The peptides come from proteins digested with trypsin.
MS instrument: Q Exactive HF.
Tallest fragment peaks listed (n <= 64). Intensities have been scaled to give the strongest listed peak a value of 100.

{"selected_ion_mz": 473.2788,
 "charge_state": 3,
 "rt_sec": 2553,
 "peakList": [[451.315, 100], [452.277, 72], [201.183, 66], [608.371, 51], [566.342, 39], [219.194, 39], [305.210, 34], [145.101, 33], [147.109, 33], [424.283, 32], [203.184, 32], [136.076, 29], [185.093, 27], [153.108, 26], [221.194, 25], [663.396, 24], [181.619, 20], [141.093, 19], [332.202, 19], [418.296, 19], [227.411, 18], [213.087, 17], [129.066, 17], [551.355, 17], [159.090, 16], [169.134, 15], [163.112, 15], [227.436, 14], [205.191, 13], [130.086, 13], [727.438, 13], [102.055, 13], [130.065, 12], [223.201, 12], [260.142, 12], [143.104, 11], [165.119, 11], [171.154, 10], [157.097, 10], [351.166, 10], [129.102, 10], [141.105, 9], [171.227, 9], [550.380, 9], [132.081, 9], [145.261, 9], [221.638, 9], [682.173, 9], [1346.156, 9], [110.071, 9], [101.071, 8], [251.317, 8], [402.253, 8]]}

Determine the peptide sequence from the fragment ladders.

The precursor ion at m/z 473.2788 carries charge 3+, so its neutral mass is 1416.815 Da.

y ions: C-terminus first, starting mass water plus a proton (19.018):
y1 451.315: +432.297 = K(+304.21)
y2 566.342: +115.027 = D
y3 663.396: +97.054 = P
Subtract the last y ion from the whole peptide (MH+): 754.43 = a stretch that the mass alone does not identify

Beginning at a proton (1.007), read the b ions from the N-terminus:
b1 452.277: +451.270 = F with the terminal +304.21
b2 551.355: +99.078 = V
b3 608.371: +57.016 = G

Across the two ladders, b 608.371 to the complement of y 663.396: 147.06 = F

Result: [iTRAQ8plex]-FVGFPDK[iTRAQ8plex], 1416.823 Da (calculated).

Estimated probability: 95%
Peak annotations: 451.315 [y1], 452.277 [b1], 608.371 [b3], 566.342 [y2], 305.210 [cleaved tag], 424.283 [a1], 663.396 [y3], 332.202 [y3 2+], 551.355 [b2]